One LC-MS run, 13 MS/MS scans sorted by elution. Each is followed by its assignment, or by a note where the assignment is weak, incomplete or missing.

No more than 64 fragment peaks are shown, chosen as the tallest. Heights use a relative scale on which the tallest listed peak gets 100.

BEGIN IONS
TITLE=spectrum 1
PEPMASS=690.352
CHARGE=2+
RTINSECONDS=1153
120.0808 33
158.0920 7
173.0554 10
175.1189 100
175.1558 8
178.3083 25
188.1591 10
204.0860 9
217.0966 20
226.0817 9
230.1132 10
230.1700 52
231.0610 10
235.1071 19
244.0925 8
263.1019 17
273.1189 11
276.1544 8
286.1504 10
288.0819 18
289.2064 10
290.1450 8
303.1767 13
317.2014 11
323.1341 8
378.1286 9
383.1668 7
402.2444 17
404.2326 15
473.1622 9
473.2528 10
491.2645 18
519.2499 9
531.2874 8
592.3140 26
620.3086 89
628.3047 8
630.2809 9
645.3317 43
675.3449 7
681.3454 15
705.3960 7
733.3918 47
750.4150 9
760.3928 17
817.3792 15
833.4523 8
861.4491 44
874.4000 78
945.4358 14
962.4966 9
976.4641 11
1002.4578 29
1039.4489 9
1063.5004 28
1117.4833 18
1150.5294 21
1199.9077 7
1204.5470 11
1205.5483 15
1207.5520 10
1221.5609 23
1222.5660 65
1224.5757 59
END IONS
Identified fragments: 175.1189 -> y(1), 620.3086 -> b(4), 230.1700 -> tag ion, 733.3918 -> b(5), 861.4491 -> b(6), 1063.5004 -> y(9), 592.3140 -> a(4), 491.2645 -> b(3), 760.3928 -> y(6), 681.3454 -> p-H2O 2+, 404.2326 -> b(2), 273.1189 -> y(2)-NH3, 317.2014 -> b(1), 976.4641 -> y(8), 289.2064 -> a(1), 473.2528 -> b(3)-H2O, 519.2499 -> y(4), 962.4966 -> b(7), 630.2809 -> y(5)-NH3, 833.4523 -> a(6), 290.1450 -> y(2), 705.3960 -> a(5), 158.0920 -> y(1)-NH3
Peptide: (+229.16)-SSSELQTQDR (very high, 99%)

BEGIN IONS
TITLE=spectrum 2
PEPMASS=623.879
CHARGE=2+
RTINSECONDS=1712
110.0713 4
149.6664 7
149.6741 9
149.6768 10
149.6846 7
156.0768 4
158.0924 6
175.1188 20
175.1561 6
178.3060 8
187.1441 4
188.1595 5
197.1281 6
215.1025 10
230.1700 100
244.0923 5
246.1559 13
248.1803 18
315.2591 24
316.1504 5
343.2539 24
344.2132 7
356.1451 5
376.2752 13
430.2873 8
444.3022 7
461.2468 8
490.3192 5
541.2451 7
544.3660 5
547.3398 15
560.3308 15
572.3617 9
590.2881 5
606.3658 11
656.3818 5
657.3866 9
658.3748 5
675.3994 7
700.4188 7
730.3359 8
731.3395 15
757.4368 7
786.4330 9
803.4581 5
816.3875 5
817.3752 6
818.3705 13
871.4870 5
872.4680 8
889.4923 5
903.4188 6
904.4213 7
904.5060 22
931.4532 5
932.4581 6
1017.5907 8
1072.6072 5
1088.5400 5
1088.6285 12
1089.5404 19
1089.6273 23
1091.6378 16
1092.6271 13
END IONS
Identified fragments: 230.1700 -> tag ion, 343.2539 -> b(1), 315.2591 -> a(1), 904.5060 -> y(6), 547.3398 -> y(3), 376.2752 -> y(1), 572.3617 -> b(3), 657.3866 -> y(4)-H2O, 786.4330 -> y(5)-NH3, 444.3022 -> b(2), 675.3994 -> y(4), 700.4188 -> b(4), 757.4368 -> b(5), 658.3748 -> y(4)-NH3, 544.3660 -> a(3), 490.3192 -> y(2), 871.4870 -> b(6), 803.4581 -> y(5)
Peptide: (+229.16)-ITQQGNK(+229.16) (very high, 99%)

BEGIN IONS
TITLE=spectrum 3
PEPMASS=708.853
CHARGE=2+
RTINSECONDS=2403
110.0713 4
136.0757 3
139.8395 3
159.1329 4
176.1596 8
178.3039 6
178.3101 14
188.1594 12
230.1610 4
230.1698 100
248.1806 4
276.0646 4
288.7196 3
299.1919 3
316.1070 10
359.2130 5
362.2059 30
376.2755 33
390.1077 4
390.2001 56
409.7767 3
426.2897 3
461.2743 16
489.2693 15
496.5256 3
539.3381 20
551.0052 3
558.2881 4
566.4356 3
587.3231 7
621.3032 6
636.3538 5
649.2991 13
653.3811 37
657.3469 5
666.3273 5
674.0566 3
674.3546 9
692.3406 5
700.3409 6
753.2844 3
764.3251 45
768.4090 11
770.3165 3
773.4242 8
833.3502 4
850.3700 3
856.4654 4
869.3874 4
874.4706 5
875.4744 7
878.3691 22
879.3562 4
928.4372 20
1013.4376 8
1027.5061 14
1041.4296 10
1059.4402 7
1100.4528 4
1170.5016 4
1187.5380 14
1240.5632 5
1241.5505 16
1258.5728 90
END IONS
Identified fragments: 230.1698 -> tag ion, 390.2001 -> b(1), 764.3251 -> b(4), 653.3811 -> y(3), 376.2755 -> y(1), 362.2059 -> a(1), 878.3691 -> b(5), 928.4372 -> y(5), 539.3381 -> y(2), 461.2743 -> a(2), 489.2693 -> b(2), 1027.5061 -> y(6), 649.2991 -> b(3), 768.4090 -> y(4), 1041.4296 -> b(6), 1013.4376 -> a(6), 700.3409 -> p-NH3 2+, 621.3032 -> a(3), 636.3538 -> y(3)-NH3, 390.1077 -> int(C(+57.02)DN), 276.0646 -> int(C(+57.02)D), 850.3700 -> a(5), 136.0757 -> imm. Y
Peptide: (+229.16)-C(+57.02)VC(+57.02)DNYK(+229.16) (very high, 99%)

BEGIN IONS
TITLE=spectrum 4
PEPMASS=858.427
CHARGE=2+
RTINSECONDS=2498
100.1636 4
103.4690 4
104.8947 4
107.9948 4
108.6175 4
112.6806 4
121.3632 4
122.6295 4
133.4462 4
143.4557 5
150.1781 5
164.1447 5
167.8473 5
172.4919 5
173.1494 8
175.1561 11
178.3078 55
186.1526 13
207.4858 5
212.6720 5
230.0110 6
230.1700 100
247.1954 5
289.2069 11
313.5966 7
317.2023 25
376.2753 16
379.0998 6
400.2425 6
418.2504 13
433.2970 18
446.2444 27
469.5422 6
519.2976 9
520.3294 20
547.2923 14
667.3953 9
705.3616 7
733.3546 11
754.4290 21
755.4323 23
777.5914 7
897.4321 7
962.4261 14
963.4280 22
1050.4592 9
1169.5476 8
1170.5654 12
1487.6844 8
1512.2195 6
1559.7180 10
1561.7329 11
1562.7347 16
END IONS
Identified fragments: 230.1700 -> tag ion, 446.2444 -> b(2), 317.2023 -> b(1), 754.4290 -> y(5), 520.3294 -> y(3), 433.2970 -> y(2), 376.2753 -> y(1), 962.4261 -> b(7), 547.2923 -> b(3), 418.2504 -> a(2), 289.2069 -> a(1), 733.3546 -> b(5), 519.2976 -> a(3), 667.3953 -> y(4), 705.3616 -> a(5)
Peptide: (+229.16)-SETGENDSFSGK(+229.16) (very high, 99%)

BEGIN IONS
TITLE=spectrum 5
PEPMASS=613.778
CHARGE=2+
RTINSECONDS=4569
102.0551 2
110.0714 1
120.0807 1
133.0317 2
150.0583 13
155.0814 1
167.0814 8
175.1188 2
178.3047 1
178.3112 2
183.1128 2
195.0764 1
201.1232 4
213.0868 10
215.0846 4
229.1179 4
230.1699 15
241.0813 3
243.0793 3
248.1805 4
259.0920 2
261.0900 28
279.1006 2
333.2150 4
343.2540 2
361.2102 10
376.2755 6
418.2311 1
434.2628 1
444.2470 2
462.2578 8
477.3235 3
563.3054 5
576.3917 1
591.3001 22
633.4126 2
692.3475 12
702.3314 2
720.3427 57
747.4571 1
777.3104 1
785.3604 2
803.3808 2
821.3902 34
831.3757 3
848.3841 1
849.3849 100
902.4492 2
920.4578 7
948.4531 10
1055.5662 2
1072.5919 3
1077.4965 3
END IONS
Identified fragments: 849.3849 -> b(5), 720.3427 -> b(4), 821.3902 -> a(5), 261.0900 -> y(2)-H2O, 591.3001 -> b(3), 230.1699 -> tag ion, 150.0583 -> y(1), 692.3475 -> a(4), 361.2102 -> b(1), 948.4531 -> b(6), 462.2578 -> b(2), 920.4578 -> a(6), 563.3054 -> a(3), 333.2150 -> a(1), 229.1179 -> int(EV), 201.1232 -> int(EV-CO), 1077.4965 -> b(7), 241.0813 -> int(EE-H2O), 831.3757 -> b(5)-H2O, 102.0551 -> imm. E, 444.2470 -> b(2)-H2O, 259.0920 -> int(EE), 702.3314 -> b(4)-H2O, 279.1006 -> y(2), 434.2628 -> a(2)
Peptide: (+229.16)-MTEEEVEM (very high, 99%)

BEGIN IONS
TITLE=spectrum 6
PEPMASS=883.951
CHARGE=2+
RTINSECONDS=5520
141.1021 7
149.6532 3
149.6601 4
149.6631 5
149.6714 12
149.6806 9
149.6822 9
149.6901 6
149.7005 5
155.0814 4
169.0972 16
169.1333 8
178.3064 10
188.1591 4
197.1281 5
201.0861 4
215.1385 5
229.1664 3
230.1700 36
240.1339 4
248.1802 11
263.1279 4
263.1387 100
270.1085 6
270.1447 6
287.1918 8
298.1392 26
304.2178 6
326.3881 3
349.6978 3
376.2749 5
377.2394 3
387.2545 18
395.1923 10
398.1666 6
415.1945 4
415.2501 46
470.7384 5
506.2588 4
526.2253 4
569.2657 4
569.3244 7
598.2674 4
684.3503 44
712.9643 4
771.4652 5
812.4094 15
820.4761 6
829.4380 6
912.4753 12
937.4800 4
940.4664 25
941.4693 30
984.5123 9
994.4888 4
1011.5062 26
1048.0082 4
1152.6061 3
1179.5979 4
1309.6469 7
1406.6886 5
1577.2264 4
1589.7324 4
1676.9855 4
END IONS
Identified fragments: 263.1387 -> y(2), 415.2501 -> b(2), 684.3503 -> b(5), 230.1700 -> tag ion, 298.1392 -> int(PAE), 1011.5062 -> b(8), 940.4664 -> b(7), 387.2545 -> a(2), 169.0972 -> int(AP), 812.4094 -> b(6), 912.4753 -> a(7), 395.1923 -> int(PAEP), 287.1918 -> b(1), 169.1333 -> int(PV-CO), 141.1021 -> int(AP-CO), 569.3244 -> b(4), 398.1666 -> int(QPGD), 270.1085 -> int(PGD), 197.1281 -> int(PV), 1179.5979 -> b(10), 155.0814 -> int(PG), 937.4800 -> y(9)-H2O, 201.0861 -> int(AE), 526.2253 -> int(PGDQQ), 240.1339 -> int(APA)
Peptide: (+229.16)-GQPGDQQAPAEPVPF (very high, 99%)

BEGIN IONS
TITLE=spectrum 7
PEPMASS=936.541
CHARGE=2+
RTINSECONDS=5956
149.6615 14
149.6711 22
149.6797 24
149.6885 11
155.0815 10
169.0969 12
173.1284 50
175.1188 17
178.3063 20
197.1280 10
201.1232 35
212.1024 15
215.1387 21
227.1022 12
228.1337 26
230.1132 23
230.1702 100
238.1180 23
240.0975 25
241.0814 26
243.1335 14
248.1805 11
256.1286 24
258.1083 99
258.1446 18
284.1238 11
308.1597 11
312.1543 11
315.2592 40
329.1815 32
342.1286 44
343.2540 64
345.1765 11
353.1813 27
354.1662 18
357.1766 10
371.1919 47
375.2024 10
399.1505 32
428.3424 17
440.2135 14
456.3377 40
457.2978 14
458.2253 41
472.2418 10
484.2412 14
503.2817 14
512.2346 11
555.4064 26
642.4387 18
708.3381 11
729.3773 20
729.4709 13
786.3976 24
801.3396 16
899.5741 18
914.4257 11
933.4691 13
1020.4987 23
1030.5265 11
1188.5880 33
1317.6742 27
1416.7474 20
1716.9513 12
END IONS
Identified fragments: 230.1702 -> tag ion, 343.2540 -> b(1), 315.2592 -> a(1), 456.3377 -> b(2), 329.1815 -> int(VGTA), 1317.6742 -> y(13), 555.4064 -> b(3), 230.1132 -> int(GTA), 1416.7474 -> y(14), 899.5741 -> b(7), 642.4387 -> b(4), 258.1446 -> int(SIG), 428.3424 -> a(2), 175.1188 -> y(1), 212.1024 -> int(GTA-H2O), 729.4709 -> b(5), 1030.5265 -> y(10), 345.1765 -> int(SSIG)
Peptide: (+229.16)-LLVSSIGVVGTAEQNR (very high, 99%)

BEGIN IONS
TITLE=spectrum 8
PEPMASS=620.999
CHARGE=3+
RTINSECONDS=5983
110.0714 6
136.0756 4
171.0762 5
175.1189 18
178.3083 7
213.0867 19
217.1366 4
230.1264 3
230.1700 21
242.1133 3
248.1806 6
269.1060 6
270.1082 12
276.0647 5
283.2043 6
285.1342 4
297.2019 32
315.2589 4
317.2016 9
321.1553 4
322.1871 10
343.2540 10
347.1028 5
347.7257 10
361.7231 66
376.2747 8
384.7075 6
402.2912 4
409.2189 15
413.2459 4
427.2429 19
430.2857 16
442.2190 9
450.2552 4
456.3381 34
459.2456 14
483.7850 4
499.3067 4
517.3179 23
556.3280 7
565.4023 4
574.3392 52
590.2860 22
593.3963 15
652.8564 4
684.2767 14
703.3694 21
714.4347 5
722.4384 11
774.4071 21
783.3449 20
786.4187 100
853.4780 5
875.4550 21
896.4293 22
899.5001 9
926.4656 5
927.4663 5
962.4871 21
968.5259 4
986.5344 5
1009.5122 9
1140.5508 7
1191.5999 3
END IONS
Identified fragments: 786.4187 -> b(6), 574.3392 -> b(4), 517.3179 -> b(3), 590.2860 -> y(4), 774.4071 -> y(6), 703.3694 -> y(5), 875.4550 -> y(7), 962.4871 -> y(8), 230.1700 -> tag ion, 213.0867 -> int(PD), 175.1189 -> y(1), 430.2857 -> b(2), 459.2456 -> y(3), 270.1082 -> int(GPD), 322.1871 -> y(2), 317.2016 -> b(1), 899.5001 -> b(7), 442.2190 -> y(3)-NH3, 556.3280 -> b(4)-H2O, 110.0714 -> imm. H, 269.1060 -> int(MH), 986.5344 -> b(8), 402.2912 -> a(2), 499.3067 -> b(3)-H2O, 968.5259 -> b(8)-H2O, 285.1342 -> int(HF), 242.1133 -> int(SGP), 230.1264 -> y(3) 2+
Peptide: (+229.16)-SLSGPDLSTALMHFR (very high, 99%)

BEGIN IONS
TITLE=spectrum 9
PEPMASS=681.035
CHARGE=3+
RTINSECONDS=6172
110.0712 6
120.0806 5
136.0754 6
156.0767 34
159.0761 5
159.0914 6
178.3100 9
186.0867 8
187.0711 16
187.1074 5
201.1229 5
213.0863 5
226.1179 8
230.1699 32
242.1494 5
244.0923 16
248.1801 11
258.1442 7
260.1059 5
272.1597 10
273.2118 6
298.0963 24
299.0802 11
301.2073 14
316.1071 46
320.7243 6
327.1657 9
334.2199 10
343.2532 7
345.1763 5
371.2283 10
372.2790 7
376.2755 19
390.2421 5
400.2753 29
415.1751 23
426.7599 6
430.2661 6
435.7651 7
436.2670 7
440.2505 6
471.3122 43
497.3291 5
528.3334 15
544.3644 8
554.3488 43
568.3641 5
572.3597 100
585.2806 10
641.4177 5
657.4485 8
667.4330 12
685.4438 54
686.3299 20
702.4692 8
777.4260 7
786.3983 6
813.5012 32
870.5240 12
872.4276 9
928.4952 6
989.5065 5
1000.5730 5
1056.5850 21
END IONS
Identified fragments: 572.3597 -> b(4), 685.4438 -> b(5), 316.1071 -> y(2), 471.3122 -> b(3), 554.3488 -> b(4)-H2O, 156.0767 -> y(1), 230.1699 -> tag ion, 813.5012 -> b(6), 400.2753 -> b(2), 298.0963 -> y(2)-H2O, 415.1751 -> y(3), 1056.5850 -> b(9), 686.3299 -> y(6), 244.0923 -> int(GEG), 187.0711 -> int(GE), 301.2073 -> b(1), 870.5240 -> b(7), 667.4330 -> b(5)-H2O, 272.1597 -> int(VAT), 371.2283 -> int(VTGI), 585.2806 -> y(5), 872.4276 -> y(8), 657.4485 -> a(5), 544.3644 -> a(4), 186.0867 -> int(QG), 372.2790 -> a(2), 258.1442 -> int(GLS), 273.2118 -> a(1), 110.0712 -> imm. H, 260.1059 -> int(VC(+57.02)), 242.1494 -> int(LQ), 159.0761 -> int(TG), 201.1229 -> int(LS), 187.1074 -> int(SV), 345.1763 -> int(SVTG)
Peptide: (+229.16)-AVATLQGEGLSVTGIVC(+57.02)H (very high, 99%)

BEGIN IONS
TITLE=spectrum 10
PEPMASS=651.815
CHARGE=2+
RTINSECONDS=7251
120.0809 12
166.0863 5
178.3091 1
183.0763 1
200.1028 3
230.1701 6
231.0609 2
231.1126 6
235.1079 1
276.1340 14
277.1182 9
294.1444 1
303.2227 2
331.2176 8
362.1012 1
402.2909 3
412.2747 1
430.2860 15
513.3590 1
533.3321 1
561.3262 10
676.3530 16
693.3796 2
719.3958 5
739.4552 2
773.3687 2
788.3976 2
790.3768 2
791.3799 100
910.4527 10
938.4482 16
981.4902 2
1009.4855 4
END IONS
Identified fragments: 791.3799 -> b(5), 676.3530 -> b(4), 938.4482 -> b(6), 430.2860 -> b(2), 276.1340 -> y(2)-H2O, 120.0809 -> imm. F, 561.3262 -> b(3), 910.4527 -> a(6), 277.1182 -> y(2)-NH3, 331.2176 -> b(1), 230.1701 -> tag ion, 166.0863 -> y(1), 1009.4855 -> b(7), 200.1028 -> int(AQ), 402.2909 -> a(2), 773.3687 -> b(5)-H2O, 303.2227 -> a(1), 981.4902 -> a(7), 231.0609 -> int(DD), 412.2747 -> b(2)-H2O, 533.3321 -> a(3), 362.1012 -> int(MDD), 294.1444 -> y(2)
Peptide: (+229.16)-TVMDDFAQF (very high, 99%)

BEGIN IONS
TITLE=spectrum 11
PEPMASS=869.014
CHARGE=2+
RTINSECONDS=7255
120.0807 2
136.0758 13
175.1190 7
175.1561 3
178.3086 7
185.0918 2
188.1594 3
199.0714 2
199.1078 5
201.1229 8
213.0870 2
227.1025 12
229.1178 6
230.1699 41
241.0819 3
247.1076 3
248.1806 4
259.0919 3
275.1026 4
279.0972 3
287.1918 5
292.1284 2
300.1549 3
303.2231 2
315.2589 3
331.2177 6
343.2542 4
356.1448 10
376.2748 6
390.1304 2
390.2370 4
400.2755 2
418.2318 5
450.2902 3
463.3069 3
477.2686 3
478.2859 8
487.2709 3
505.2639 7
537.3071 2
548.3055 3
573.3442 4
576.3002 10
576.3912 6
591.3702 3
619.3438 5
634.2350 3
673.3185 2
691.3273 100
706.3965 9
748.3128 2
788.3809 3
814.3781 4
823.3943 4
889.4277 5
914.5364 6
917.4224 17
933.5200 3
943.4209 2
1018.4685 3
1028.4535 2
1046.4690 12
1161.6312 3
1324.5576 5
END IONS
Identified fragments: 230.1699 -> tag ion, 706.3965 -> b(4), 478.2859 -> b(2), 376.2748 -> y(1), 331.2177 -> b(1), 576.3912 -> y(3), 463.3069 -> y(2), 450.2902 -> a(2), 591.3702 -> b(3), 1161.6312 -> b(8), 933.5200 -> b(6), 303.2231 -> a(1), 120.0807 -> imm. F
Peptide: (+229.16)-TFLDLNLDLSK(+229.16) (high, 90%)

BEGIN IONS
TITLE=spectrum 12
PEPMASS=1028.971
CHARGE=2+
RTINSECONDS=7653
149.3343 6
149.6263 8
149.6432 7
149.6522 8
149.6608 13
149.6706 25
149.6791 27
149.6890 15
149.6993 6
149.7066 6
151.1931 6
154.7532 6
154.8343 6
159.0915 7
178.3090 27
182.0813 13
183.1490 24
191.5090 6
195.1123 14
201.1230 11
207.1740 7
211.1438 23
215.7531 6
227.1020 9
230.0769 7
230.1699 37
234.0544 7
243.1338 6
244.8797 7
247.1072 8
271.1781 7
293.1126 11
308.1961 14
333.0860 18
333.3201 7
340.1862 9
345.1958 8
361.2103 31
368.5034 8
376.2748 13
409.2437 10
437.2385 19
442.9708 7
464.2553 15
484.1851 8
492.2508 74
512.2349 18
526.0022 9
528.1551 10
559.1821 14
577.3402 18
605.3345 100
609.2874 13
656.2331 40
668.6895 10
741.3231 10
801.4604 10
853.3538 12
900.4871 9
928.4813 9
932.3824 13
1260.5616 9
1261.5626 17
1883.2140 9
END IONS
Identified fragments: 605.3345 -> b(3), 492.2508 -> b(2), 656.2331 -> int(PPEC(+57.02)GD), 230.1699 -> tag ion, 361.2103 -> b(1), 437.2385 -> int(LPPE), 333.0860 -> int(C(+57.02)GD), 577.3402 -> a(3), 464.2553 -> a(2), 308.1961 -> int(LPP), 559.1821 -> int(PEC(+57.02)GD), 182.0813 -> y(1), 293.1126 -> y(2)-H2O, 1260.5616 -> b(9), 900.4871 -> a(6), 928.4813 -> b(6), 484.1851 -> int(PPEC(+57.02))
Peptide: (+229.16)-MMLPPEC(+57.02)GDLLMEEY (moderate, 70%)

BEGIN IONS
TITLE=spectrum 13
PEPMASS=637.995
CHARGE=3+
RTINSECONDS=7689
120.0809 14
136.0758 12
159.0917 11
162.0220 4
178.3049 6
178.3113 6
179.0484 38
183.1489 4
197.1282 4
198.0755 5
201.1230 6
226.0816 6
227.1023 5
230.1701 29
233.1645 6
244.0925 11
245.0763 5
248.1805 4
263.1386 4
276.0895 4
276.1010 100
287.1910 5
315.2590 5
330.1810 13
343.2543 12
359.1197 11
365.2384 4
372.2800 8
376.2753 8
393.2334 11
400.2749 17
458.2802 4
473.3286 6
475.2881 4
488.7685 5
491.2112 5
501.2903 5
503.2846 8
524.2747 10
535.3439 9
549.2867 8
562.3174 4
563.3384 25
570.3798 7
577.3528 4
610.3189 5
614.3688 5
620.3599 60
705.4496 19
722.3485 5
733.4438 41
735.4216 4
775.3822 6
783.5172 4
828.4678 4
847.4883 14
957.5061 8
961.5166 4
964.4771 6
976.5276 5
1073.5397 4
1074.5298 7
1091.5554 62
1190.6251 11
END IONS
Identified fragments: 276.1010 -> y(2), 1091.5554 -> b(8), 620.3599 -> b(4), 733.4438 -> b(5), 179.0484 -> y(1), 230.1701 -> tag ion, 563.3384 -> b(3), 705.4496 -> a(5), 400.2749 -> b(2), 847.4883 -> b(6), 120.0809 -> imm. F, 136.0758 -> imm. Y, 359.1197 -> int(NED), 244.0925 -> int(NE), 1190.6251 -> b(9), 535.3439 -> a(3), 372.2800 -> a(2), 1074.5298 -> b(8)-NH3, 226.0816 -> int(NE-H2O), 201.1230 -> int(LS), 287.1910 -> b(1), 245.0763 -> int(ED), 976.5276 -> b(7), 722.3485 -> y(6), 491.2112 -> int(EDVF), 197.1282 -> int(VP), 1073.5397 -> b(8)-H2O
Peptide: (+229.16)-GLYGINEDVFLSVPC(+57.02) (very high, 99%)

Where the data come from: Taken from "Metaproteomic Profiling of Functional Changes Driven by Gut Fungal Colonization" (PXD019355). organism=Mus musculus. Sample conditions: material: jejunal tissue. For digestion, trypsin was used. The instrument was Orbitrap Fusion Lumos, and the fragmentation method was HCD.